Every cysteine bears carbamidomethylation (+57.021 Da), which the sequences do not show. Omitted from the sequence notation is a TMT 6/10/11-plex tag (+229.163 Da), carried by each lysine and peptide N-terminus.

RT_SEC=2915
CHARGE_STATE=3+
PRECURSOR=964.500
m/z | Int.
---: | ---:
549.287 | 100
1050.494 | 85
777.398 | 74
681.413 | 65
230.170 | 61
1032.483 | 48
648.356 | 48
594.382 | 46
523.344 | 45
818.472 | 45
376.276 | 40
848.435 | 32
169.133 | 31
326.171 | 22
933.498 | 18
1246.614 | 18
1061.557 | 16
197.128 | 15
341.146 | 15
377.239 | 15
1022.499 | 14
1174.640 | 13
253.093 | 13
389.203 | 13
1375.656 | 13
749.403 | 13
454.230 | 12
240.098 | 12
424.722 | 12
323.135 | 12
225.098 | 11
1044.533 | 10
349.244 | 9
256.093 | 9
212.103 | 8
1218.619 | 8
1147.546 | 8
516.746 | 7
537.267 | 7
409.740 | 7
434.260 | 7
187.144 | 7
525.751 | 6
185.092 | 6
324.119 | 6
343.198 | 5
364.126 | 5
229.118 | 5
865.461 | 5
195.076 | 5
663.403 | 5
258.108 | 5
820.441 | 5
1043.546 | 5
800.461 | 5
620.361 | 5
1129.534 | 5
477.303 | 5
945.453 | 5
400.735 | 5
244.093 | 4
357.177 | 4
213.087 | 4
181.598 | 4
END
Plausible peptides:
1) FGDVEADSPVEQTIIQDHSAFK	99%
PTMs: only the fixed ones
Theoretical neutral mass: 2890.4754 Da
Bonds covered: 18 of 21
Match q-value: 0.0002
From protein: Dmx-like 2 (Dmxl2, F1M3W5)
Protein positions: 1282-1303
Species: Rattus norvegicus
Observed mass: 2890.478 Da
Stretches of unproven order: D7-S8, Q12-I14
Fragment assignments: PV-CO internal (169.133); SP internal (185.092); PV internal (197.128); HS internal (225.098); VE internal (229.118); cleaved tag (230.170); EQ-H2O internal (240.098); QD internal (244.093); DH internal (253.093); EQ internal (258.108); PVE internal (326.171); QTI internal (343.198); a1 (349.244); VEQ internal (357.177); y1 (376.276); b1 (377.239); y5-H2O++ (400.735); y5++ (409.740); b2 (434.260); PVEQ internal (454.230); y2 (523.344); b3 (549.287); y3 (594.382); a4 (620.361); b4 (648.356); y4-H2O (663.403); y4 (681.413); a5 (749.403); b5 (777.398); y5-H2O (800.461); y5 (818.472); a6 (820.441); b6 (848.435); y6 (933.498); b7-H2O (945.453); a8 (1022.499); b8-H2O (1032.483); y7-H2O (1043.546); y7-NH3 (1044.533); b8 (1050.494); y7 (1061.557); b9-H2O (1129.534); b9 (1147.546); y8 (1174.640); a10 (1218.619); b10 (1246.614); b11 (1375.656)

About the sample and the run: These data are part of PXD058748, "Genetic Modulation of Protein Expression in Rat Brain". Sampled organism(s): Rattus norvegicus. Sample conditions: material: whole brain. Enzyme used for proteolysis: trypsin. Instrument: Orbitrap Fusion, HCD.